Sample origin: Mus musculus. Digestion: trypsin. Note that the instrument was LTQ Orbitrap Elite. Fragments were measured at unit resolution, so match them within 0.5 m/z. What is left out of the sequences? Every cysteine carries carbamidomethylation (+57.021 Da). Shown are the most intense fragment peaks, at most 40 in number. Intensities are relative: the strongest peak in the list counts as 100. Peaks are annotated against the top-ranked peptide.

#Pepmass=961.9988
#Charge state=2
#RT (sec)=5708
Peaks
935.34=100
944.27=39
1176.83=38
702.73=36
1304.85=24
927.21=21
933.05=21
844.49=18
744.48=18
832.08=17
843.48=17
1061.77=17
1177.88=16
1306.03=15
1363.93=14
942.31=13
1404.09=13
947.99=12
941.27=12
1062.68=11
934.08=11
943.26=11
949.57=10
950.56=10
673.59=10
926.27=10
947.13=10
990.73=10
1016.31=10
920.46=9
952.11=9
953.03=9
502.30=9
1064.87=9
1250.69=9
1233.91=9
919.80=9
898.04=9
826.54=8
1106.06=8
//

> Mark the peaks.
673.59 → y6
744.48 → y7 +A
843.48 → y8 +V
990.73 → y9 +F
1061.77 → y10 +A
1176.83 → y11 +D
1304.85 → y12 +K
1404.09 → y13 +V
702.73 → y13++
832.08 → y16++ +SGD
1250.69 → b12
1363.93 → b13 +I
826.54 → y8-NH3
502.30 → b5-H2O
844.49 → b8-H2O
1177.88 → y11 M+1
1306.03 → y12 M+1

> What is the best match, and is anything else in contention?
EMSGDVKDAFVAIVQSVK - confident

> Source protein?
Annexin A6 (Anxa6, P14824), residues 581 to 598.

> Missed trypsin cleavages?
The enzyme failed to cut after K7, giving a count of 1.

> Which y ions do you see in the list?
y6, y7, y8, y9, y10, y11, y12, y13 and y16.